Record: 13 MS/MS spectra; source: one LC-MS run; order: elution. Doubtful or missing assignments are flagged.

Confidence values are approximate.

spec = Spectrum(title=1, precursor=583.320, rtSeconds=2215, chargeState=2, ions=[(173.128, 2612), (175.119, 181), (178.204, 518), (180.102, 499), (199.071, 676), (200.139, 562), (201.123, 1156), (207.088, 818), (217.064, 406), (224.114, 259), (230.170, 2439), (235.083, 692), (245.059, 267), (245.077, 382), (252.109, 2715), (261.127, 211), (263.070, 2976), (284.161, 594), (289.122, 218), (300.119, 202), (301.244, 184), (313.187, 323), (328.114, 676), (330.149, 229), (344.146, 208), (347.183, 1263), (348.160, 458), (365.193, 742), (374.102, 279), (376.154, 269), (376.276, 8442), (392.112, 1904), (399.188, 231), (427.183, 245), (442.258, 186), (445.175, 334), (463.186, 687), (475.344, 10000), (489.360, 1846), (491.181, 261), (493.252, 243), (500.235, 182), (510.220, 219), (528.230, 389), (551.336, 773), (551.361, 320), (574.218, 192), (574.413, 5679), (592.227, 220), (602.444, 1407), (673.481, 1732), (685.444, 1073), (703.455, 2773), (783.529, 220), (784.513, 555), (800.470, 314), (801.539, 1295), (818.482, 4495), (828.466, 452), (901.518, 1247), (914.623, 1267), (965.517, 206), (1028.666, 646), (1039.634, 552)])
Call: SLM(+15.99)DEVVK(+229.16)
Match confidence: 0.99
Elemental formula: C47[13C]4H89N10[15N]O17S
Annotation: 376.276: y1, 475.344: y2, 574.413: y3, 703.455: y4, 818.482: y5, 965.517: y6, 201.123: b2, 348.160: b3, 463.186: b4, 592.227: b5, 685.444: y4-H2O, 800.470: y5-H2O, 901.518: y6-CH4SO, 284.161: b3-CH4SO, 330.149: b3-H2O, 399.188: b4-CH4SO, 445.175: b4-H2O, 528.230: b5-CH4SO, 574.218: b5-H2O, 173.128: a2, 245.077: DE internal, 261.127: LM(+15.99) internal, 263.070: M(+15.99)D internal, 344.146: DEV internal, 374.102: M(+15.99)DE-H2O internal, 376.154: LM(+15.99)D internal, 392.112: M(+15.99)DE internal, 491.181: M(+15.99)DEV internal, 230.170: whole tag

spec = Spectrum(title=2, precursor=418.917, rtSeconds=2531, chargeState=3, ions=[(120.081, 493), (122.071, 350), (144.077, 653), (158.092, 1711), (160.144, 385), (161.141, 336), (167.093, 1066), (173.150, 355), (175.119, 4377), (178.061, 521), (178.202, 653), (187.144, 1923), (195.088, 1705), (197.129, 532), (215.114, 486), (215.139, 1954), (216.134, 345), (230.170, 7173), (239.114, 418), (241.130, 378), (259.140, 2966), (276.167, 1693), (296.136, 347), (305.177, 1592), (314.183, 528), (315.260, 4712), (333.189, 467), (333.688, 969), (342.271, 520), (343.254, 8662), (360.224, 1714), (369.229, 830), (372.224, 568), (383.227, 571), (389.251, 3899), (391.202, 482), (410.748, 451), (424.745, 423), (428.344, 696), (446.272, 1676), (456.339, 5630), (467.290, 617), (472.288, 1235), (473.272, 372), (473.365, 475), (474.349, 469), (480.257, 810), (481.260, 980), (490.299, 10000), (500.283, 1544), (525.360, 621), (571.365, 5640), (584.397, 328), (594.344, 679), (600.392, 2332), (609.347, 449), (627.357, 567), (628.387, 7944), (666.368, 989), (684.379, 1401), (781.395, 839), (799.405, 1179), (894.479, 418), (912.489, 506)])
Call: (+229.16)-ILN(+0.98)GHTLTR
Match confidence: 0.99
Elemental formula: C52[13C]4H96N15[15N]O16
Annotation: 175.119: y1, 276.167: y2, 389.251: y3, 490.299: y4, 627.357: y5, 314.183: y5 2+, 684.379: y6, 799.405: y7, 912.489: y8, 343.254: b1, 456.339: b2, 571.365: b3, 628.387: b4, 383.227: b5 2+, 158.092: y1-NH3, 259.140: y2-NH3, 372.224: y3-NH3, 472.288: y4-H2O, 473.272: y4-NH3, 609.347: y5-H2O, 305.177: y5-H2O 2+, 666.368: y6-H2O, 333.688: y6-H2O 2+, 781.395: y7-H2O, 391.202: y7-H2O 2+, 894.479: y8-H2O, 424.745: b6-H2O 2+, 315.260: a1, 428.344: a2, 600.392: a4, 167.093: GH-CO internal, 187.144: TL-CO internal, 195.088: GH internal, 197.129: TL-H2O internal, 215.139: TL internal, 239.114: HT internal, 296.136: GHT internal, 230.170: whole tag

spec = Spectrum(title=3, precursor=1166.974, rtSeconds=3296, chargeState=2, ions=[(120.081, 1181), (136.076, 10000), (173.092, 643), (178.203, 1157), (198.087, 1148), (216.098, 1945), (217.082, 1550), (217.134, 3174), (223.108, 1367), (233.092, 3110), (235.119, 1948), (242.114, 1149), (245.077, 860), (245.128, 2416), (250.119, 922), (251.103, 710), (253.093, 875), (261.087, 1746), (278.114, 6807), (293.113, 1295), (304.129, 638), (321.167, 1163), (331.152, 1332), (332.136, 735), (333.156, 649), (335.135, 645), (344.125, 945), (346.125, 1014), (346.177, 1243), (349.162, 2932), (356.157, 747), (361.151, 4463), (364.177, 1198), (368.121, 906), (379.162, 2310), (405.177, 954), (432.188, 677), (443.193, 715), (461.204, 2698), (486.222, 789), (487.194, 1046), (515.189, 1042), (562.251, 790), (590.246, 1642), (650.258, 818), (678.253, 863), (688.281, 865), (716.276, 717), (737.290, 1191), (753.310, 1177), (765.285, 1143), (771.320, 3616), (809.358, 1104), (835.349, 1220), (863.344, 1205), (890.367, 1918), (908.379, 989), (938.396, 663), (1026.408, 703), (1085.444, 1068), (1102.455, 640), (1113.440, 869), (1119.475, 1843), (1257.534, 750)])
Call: YNTASYFDDHPNHPFTDEY
Match confidence: 0.90
Elemental formula: C106H133N25O36
Annotation: 771.320: y6, 908.379: y7, 1119.475: y9, 1085.444: y18 2+, 278.114: b2, 379.162: b3, 293.113: y2-H2O, 753.310: y6-H2O, 890.367: y7-H2O, 1102.455: y9-NH3, 261.087: b2-NH3, 361.151: b3-H2O, 432.188: b4-H2O, 250.119: a2, 173.092: TA internal, 198.087: NT-H2O internal, 216.098: NT internal, 217.082: TD internal, 217.134: PF-CO internal, 223.108: SY-CO internal, 233.092: SY-H2O internal, 235.119: HP internal, 245.077: DE internal, 245.128: PF internal, 251.103: SY internal, 253.093: DH internal, 346.125: TDE internal, 346.177: PFT internal, 349.162: HPN internal, 368.121: DDH internal, 461.204: PFTD internal, 486.222: HPNH internal, 515.189: FDDH internal, 590.246: PFTDE internal, 120.081: imm F, 136.076: imm Y

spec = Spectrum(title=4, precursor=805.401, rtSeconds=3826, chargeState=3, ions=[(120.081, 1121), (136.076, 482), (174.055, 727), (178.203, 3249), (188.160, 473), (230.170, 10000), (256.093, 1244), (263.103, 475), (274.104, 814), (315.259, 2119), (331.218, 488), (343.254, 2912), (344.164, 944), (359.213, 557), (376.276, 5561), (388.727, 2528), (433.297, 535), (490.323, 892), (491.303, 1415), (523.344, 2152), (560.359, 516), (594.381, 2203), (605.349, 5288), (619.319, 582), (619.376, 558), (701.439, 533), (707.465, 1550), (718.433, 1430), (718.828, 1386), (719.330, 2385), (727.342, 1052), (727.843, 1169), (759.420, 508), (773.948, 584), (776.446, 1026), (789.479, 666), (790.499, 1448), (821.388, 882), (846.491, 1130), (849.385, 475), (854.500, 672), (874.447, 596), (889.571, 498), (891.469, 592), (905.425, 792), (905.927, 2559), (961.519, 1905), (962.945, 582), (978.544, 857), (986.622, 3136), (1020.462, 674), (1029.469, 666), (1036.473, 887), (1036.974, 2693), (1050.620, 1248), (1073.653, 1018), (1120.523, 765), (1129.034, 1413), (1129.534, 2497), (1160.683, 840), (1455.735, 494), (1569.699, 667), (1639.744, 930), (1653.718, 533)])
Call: (+229.16)-IFDLQDW(+31.99)SQEDERDK(+229.16)
Match confidence: 0.85
Other contenders: something else (confidence 0.15)
Elemental formula: C99[13C]8H162N24[15N]2O37
Annotation: 376.276: y1, 491.303: y2, 776.446: y4, 388.727: y4 2+, 891.469: y5, 727.342: y9 2+, 905.425: y12 2+, 962.945: y13 2+, 1036.473: y14 2+, 343.254: b1, 490.323: b2, 605.349: b3, 718.433: b4, 846.491: b5, 961.519: b6, 759.420: y4-NH3, 874.447: y5-NH3, 718.828: y9-NH3 2+, 315.259: a1, 120.081: imm F, 230.170: whole tag, 719.330: y9-NH3 2+ 13C, 727.843: y9 2+ 13C

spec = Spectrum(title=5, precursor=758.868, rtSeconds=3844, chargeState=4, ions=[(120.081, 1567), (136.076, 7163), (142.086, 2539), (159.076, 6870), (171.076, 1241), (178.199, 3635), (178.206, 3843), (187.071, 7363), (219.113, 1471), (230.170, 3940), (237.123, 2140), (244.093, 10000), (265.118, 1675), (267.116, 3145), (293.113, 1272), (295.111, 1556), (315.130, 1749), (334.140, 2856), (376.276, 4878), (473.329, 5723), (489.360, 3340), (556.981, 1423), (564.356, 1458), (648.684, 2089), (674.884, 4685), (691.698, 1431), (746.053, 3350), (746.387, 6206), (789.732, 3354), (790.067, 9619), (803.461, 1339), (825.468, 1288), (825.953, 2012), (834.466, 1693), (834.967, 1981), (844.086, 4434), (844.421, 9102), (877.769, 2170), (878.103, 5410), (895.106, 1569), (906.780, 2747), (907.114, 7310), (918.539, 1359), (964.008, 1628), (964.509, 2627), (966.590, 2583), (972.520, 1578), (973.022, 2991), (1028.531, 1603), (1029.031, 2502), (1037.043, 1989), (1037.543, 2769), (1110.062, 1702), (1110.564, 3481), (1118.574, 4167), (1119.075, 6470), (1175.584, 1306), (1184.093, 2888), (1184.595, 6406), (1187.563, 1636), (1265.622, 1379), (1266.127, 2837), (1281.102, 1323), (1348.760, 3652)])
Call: DAGASTYMYEFEYRPSFVSAMRPK(+229.16)
Match confidence: 0.99
Elemental formula: C134[13C]4H203N32[15N]O40S2
Annotation: 376.276: y1, 473.329: y2, 918.539: y6, 1348.760: y10, 674.884: y10 2+, 834.466: y12 2+, 972.520: y14 2+, 648.684: y14 3+, 1037.043: y15 2+, 691.698: y15 3+, 1118.574: y16 2+, 746.053: y16 3+, 1184.093: y17 2+, 789.732: y17 3+, 1265.622: y18 2+, 844.086: y18 3+, 877.769: y19 3+, 906.780: y20 3+, 187.071: b2, 244.093: b3, 315.130: b4, 825.468: y12-H2O 2+, 825.953: y12-NH3 2+, 964.008: y14-NH3 2+, 1028.531: y15-NH3 2+, 1110.062: y16-NH3 2+, 1175.584: y17-NH3 2+, 159.076: a2, 237.123: TY-CO internal, 265.118: TY internal, 267.116: YM-CO internal, 293.113: YE internal, 295.111: YM internal, 120.081: imm F, 136.076: imm Y, 230.170: whole tag, 746.387: y16 3+ 13C, 834.967: y12 2+ 13C, 844.421: y18 3+ 13C, 878.103: y19 3+ 13C, 907.114: y20 3+ 13C, 964.509: y14-NH3 2+ 13C, 973.022: y14 2+ 13C, 1029.031: y15-NH3 2+ 13C, 1037.543: y15 2+ 13C, 1110.564: y16-NH3 2+ 13C, 1119.075: y16 2+ 13C, 1184.595: y17 2+ 13C, 1266.127: y18 2+ 13C

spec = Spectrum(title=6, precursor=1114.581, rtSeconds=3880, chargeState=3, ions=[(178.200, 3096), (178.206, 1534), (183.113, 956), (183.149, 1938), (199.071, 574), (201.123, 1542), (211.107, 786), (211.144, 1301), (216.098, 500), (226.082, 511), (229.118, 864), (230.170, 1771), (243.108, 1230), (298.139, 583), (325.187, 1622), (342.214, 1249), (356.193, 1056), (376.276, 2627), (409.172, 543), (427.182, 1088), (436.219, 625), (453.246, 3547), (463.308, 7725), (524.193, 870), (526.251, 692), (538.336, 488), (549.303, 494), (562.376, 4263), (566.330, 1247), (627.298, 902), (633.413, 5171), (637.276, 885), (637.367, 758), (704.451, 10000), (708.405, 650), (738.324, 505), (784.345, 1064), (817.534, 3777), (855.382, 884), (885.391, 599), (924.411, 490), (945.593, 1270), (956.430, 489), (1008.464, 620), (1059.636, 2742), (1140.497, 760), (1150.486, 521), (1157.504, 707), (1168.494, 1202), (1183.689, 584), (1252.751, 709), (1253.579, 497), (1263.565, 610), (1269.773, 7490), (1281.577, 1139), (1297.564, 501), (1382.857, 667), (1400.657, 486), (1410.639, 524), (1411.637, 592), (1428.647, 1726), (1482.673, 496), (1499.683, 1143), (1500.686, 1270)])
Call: EVESVTPEHC(+57.02)IFASNTSALPINQIAAVSK(+229.16)
Match confidence: 0.99
Elemental formula: C143[13C]4H238N37[15N]O48S
Annotation: 376.276: y1, 463.308: y2, 562.376: y3, 633.413: y4, 704.451: y5, 817.534: y6, 945.593: y7, 1059.636: y8, 1269.773: y10, 1382.857: y11, 229.118: b2, 1008.464: b9, 1168.494: b10, 1281.577: b11, 1428.647: b12, 1499.683: b13, 1252.751: y10-NH3, 211.107: b2-H2O, 427.182: b4-H2O, 526.251: b5-H2O, 627.298: b6-H2O, 1150.486: b10-H2O, 1263.565: b11-H2O, 1410.639: b12-H2O, 201.123: a2, 1140.497: a10, 1253.579: a11, 1400.657: a12, 183.149: LP-CO internal, 211.144: LP internal, 216.098: NT internal, 243.108: NQ internal, 325.187: PIN internal, 356.193: INQ internal, 453.246: PINQ internal, 524.193: PEHC(+57.02) internal, 566.330: PINQI internal, 637.276: PEHC(+57.02)I internal, 637.367: PINQIA internal, 784.345: PEHC(+57.02)IF internal, 230.170: whole tag, 1411.637: b12-H2O 13C, 1500.686: b13 13C

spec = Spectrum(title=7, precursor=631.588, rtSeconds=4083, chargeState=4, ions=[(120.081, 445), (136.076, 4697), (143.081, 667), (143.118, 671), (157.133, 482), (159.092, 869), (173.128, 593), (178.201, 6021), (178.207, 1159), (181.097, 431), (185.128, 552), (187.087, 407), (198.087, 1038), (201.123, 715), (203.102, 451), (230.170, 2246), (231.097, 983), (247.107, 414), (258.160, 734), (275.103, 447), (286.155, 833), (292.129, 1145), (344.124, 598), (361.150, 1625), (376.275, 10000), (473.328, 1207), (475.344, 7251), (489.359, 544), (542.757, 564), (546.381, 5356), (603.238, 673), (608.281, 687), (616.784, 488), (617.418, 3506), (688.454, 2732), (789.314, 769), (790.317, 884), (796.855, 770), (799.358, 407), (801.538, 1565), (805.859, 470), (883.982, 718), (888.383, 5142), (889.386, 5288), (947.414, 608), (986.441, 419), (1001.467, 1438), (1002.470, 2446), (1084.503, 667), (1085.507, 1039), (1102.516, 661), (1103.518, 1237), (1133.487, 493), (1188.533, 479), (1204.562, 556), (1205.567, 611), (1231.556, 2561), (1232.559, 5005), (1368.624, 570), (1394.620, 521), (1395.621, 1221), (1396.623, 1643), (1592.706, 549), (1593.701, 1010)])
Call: VWSRDEDITEYQSILAAAVK(+229.16)
Match confidence: 0.99
Elemental formula: C110[13C]4H180N27[15N]O36
Annotation: 376.275: y1, 475.344: y2, 546.381: y3, 617.418: y4, 688.454: y5, 801.538: y6, 286.155: b2, 888.383: b7, 1001.467: b8, 1102.516: b9, 1231.556: b10, 1394.620: b11, 1084.503: b9-H2O, 542.757: b9-H2O 2+, 258.160: a2, 143.081: AA internal, 157.133: LA-CO internal, 173.128: SI-CO internal, 185.128: LA internal, 201.123: SI internal, 203.102: TE-CO internal, 231.097: TE internal, 292.129: YQ internal, 136.076: imm Y, 159.092: imm W, 230.170: whole tag, 889.386: b7 13C

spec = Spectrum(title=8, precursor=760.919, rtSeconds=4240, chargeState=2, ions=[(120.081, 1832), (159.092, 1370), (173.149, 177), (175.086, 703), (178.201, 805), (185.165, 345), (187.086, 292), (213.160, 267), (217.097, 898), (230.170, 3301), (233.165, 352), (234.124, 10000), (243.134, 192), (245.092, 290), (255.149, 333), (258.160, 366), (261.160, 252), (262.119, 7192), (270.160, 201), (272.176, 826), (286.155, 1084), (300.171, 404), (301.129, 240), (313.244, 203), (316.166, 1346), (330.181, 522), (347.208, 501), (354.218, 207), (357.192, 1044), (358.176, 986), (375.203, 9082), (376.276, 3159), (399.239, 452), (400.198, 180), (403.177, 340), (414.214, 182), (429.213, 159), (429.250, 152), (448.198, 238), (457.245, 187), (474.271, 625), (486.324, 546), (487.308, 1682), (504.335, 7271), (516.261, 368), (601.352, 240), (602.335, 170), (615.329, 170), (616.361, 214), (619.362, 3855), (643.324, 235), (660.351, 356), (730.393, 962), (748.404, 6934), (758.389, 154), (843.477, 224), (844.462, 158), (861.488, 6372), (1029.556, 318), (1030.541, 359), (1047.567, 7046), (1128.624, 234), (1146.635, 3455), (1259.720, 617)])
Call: NFIVWLEDQK(+229.16)
Match confidence: 0.99
Elemental formula: C69[13C]4H110N15[15N]O19
Annotation: 376.276: y1, 504.335: y2, 619.362: y3, 748.404: y4, 861.488: y5, 1047.567: y6, 1146.635: y7, 1259.720: y8, 262.119: b2, 375.203: b3, 474.271: b4, 660.351: b5, 486.324: y2-H2O, 487.308: y2-NH3, 601.352: y3-H2O, 602.335: y3-NH3, 730.393: y4-H2O, 843.477: y5-H2O, 844.462: y5-NH3, 1029.556: y6-H2O, 1030.541: y6-NH3, 1128.624: y7-H2O, 245.092: b2-NH3, 357.192: b3-H2O, 358.176: b3-NH3, 457.245: b4-NH3, 643.324: b5-NH3, 234.124: a2, 347.208: a3, 185.165: IV-CO internal, 213.160: IV internal, 233.165: FI-CO internal, 243.134: LE internal, 258.160: VW-CO internal, 261.160: FI internal, 272.176: WL-CO internal, 286.155: VW internal, 300.171: WL internal, 399.239: IVW internal, 429.213: WLE internal, 120.081: imm F, 159.092: imm W, 230.170: whole tag

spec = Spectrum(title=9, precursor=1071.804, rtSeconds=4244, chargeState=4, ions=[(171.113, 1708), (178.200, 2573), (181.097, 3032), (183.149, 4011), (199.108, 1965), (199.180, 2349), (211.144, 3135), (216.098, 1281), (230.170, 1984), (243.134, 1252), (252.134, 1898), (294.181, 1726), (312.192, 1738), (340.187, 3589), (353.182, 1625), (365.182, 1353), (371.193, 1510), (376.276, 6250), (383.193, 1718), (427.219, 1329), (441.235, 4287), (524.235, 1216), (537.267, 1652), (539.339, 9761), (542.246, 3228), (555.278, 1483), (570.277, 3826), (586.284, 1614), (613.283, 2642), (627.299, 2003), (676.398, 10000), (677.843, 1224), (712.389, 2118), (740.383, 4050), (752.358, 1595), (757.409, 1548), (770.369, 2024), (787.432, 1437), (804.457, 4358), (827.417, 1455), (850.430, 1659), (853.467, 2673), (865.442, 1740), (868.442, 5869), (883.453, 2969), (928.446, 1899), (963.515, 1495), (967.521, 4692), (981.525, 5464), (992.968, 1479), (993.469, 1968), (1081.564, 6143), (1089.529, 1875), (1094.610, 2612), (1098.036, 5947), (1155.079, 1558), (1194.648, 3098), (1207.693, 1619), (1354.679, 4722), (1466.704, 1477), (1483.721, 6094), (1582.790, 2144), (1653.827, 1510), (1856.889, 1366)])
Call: IIPTLEEGLQLPSPTATSQLPLESDAVEC(+57.02)LNYQHYK(+229.16)
Match confidence: 0.85
Other contenders: something else (confidence 0.15)
Elemental formula: C188[13C]4H304N45[15N]O62S
Annotation: 376.276: y1, 539.339: y2, 676.398: y3, 804.457: y4, 967.521: y5, 1081.564: y6, 1194.648: y7, 1354.679: y8, 677.843: y8 2+, 1483.721: y9, 1582.790: y10, 1653.827: y11, 827.417: y11 2+, 928.446: y13 2+, 992.968: y14 2+, 1098.036: y16 2+, 853.467: b8, 1094.610: b10, 1207.693: b11, 787.432: y4-NH3, 1466.704: y9-NH3, 1089.529: y16-NH3 2+, 199.180: a2, 171.113: GL internal, 181.097: PT-H2O internal, 183.149: IP-CO internal, 199.108: PT internal, 211.144: IP internal, 216.098: SQ internal, 243.134: LE internal, 294.181: IPT-H2O internal, 312.192: IPT internal, 340.187: PLE internal, 371.193: PTAT internal, 383.193: PSPT internal, 427.219: PLES internal, 441.235: PTLE internal, 542.246: PLESD internal, 555.278: PSPTAT internal, 570.277: PTLEE internal, 586.284: PTATSQ internal, 613.283: PLESDA internal, 627.299: PTLEEG internal, 230.170: whole tag, 993.469: y14 2+ 13C

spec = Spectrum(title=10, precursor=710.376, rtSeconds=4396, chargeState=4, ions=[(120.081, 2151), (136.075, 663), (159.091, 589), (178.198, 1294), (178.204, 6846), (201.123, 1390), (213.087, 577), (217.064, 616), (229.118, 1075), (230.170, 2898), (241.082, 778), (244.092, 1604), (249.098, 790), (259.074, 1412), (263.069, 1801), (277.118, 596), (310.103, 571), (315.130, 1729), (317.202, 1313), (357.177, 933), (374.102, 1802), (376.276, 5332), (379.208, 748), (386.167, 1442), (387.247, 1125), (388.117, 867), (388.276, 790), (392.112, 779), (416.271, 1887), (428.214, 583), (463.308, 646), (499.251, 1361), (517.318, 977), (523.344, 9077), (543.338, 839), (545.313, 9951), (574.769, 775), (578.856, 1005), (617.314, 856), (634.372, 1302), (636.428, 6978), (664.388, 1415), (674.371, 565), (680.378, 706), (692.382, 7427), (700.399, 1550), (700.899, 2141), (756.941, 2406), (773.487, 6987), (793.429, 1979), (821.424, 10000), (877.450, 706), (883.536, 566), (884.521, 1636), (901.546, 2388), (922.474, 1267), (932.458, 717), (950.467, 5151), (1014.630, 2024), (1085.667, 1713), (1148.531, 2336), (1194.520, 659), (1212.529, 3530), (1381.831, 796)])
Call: (+229.16)-SVEFEEM(+15.99)DILDQAALQHLFK(+229.16) selected as M+1
Match confidence: 0.99
Elemental formula: C122[13C]8H203N27[15N]2O39S
Annotation: 376.276: y1, 523.344: y2, 636.428: y3, 773.487: y4, 387.247: y4 2+, 901.546: y5, 1014.630: y6, 1085.667: y7, 543.338: y7 2+, 578.856: y8 2+, 700.399: y10 2+, 756.941: y11 2+, 317.202: b1, 416.271: b2, 545.313: b3, 692.382: b4, 821.424: b5, 950.467: b6, 1212.529: b8, 884.521: y5-NH3, 634.372: y9-NH3 2+, 674.371: b4-H2O, 932.458: b6-H2O, 1148.531: b8-CH4SO, 1194.520: b8-H2O, 388.276: a2, 517.318: a3, 664.388: a4, 793.429: a5, 922.474: a6, 201.123: VE-CO internal, 229.118: VE internal, 244.092: DQ internal, 263.069: M(+15.99)D internal, 277.118: EF internal, 315.130: DQA internal, 357.177: LDQ internal, 374.102: EM(+15.99)D-H2O internal, 379.208: LQH internal, 386.167: DQAA internal, 392.112: EM(+15.99)D internal, 428.214: LDQA internal, 120.081: imm F, 230.170: whole tag, 700.899: y10 2+ 13C

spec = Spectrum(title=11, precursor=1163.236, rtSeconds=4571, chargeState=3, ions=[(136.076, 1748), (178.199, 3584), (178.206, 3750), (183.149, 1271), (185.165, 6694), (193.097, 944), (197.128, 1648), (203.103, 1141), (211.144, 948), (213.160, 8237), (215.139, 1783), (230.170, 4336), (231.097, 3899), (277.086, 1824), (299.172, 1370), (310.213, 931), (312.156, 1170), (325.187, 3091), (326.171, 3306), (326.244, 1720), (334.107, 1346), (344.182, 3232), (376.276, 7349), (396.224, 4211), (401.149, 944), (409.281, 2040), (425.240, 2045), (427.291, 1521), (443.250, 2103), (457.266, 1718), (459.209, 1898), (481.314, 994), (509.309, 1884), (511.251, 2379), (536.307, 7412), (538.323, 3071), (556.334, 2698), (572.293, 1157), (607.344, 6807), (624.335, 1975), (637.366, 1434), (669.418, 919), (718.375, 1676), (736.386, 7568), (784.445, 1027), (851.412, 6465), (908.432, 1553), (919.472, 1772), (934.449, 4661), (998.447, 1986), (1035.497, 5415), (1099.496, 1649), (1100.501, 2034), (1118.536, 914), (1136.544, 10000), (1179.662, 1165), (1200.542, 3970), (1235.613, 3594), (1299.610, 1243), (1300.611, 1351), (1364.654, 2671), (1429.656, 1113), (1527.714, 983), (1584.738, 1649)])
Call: (+229.16)-ITEIDPINALQAAMEGYEVTTM(+15.99)DEAC(+57.02)K(+229.16)
Match confidence: 0.90
Elemental formula: C143[13C]8H245N33[15N]2O52S3
Annotation: 376.276: y1, 536.307: y2, 607.344: y3, 736.386: y4, 851.412: y5, 998.447: y6, 1099.496: y7, 1200.542: y8, 1299.610: y9, 718.375: y4-H2O, 934.449: y6-CH4SO, 1035.497: y7-CH4SO, 1136.544: y8-CH4SO, 1235.613: y9-CH4SO, 1364.654: y10-CH4SO, 1527.714: y11-CH4SO, 1584.738: y12-CH4SO, 299.172: INA internal, 325.187: PIN internal, 326.171: IDP internal, 344.182: TEI internal, 396.224: PINA internal, 459.209: TEID internal, 509.309: PINAL internal, 637.366: PINALQ internal, 136.076: imm Y, 230.170: whole tag, 1100.501: y7 13C, 1300.611: y9 13C

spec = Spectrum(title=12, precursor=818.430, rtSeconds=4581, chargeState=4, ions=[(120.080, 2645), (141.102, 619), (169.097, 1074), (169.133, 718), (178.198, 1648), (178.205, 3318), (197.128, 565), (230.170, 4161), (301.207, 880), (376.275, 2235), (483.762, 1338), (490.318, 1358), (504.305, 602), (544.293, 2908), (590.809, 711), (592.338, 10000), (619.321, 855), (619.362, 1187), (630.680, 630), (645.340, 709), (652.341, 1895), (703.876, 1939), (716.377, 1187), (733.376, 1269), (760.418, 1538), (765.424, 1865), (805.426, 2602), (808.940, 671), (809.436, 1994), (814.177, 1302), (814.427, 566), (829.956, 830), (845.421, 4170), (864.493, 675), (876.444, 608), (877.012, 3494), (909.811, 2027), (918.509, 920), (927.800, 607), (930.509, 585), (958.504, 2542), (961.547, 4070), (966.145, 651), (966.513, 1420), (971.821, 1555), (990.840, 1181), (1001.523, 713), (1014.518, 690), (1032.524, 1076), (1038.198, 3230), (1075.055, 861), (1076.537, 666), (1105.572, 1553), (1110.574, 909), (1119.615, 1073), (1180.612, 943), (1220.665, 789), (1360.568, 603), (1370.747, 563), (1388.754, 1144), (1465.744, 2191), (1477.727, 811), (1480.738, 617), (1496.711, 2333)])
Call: no peptide assigned

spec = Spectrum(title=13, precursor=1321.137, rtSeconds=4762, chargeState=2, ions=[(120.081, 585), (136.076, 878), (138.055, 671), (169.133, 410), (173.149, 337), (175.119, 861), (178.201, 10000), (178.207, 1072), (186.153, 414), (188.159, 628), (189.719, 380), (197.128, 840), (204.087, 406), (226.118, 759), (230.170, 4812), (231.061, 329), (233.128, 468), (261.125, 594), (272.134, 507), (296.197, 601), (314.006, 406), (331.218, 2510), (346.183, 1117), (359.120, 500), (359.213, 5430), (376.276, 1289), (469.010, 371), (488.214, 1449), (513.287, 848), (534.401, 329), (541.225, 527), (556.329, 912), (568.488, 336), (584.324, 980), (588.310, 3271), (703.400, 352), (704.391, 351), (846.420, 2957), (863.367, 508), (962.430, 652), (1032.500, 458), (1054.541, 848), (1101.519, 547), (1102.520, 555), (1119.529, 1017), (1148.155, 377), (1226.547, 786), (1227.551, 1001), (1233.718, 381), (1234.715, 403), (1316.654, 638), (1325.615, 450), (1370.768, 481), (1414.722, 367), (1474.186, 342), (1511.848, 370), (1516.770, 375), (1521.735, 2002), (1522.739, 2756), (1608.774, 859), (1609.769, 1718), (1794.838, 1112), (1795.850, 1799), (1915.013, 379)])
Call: (+229.16)-EPGAFDWSPVVTYVC(+57.02)DLEGNR selected as M+1
Match confidence: 0.99
Elemental formula: C115[13C]4H175N28[15N]O37S
Annotation: 175.119: y1, 346.183: y3, 588.310: y5, 863.367: y7, 962.430: y8, 1226.547: y10, 1325.615: y11, 1521.735: y13, 1608.774: y14, 1794.838: y15, 359.213: b1, 513.287: b3, 584.324: b4, 846.420: b6, 1032.500: b7, 1119.529: b8, 1414.722: b11, 272.134: y2-NH3, 1101.519: b8-H2O, 331.218: a1, 556.329: a4, 169.133: PV-CO internal, 197.128: PV internal, 226.118: PGA internal, 296.197: PVV internal, 488.214: VC(+57.02)DL internal, 120.081: imm F, 136.076: imm Y, 230.170: whole tag, 1102.520: b8-H2O 13C, 1227.551: y10 13C, 1522.739: y13 13C, 1609.769: y14 13C, 1795.850: y15 13C

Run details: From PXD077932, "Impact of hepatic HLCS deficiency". Material from Mus musculus was analysed. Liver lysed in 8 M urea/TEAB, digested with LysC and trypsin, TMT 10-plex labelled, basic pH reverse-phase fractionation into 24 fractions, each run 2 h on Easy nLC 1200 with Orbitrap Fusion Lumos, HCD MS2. Conditions of this sample: run type: fraction series; material: liver; genotype: Hlcs floxed; time: 24 h fasted; tmt mix: eGFP-injected control and iCre-injected Hlcs liver knockout; fraction: 3. Proteolysis: trypsin. Measured on Orbitrap Fusion Lumos (HCD).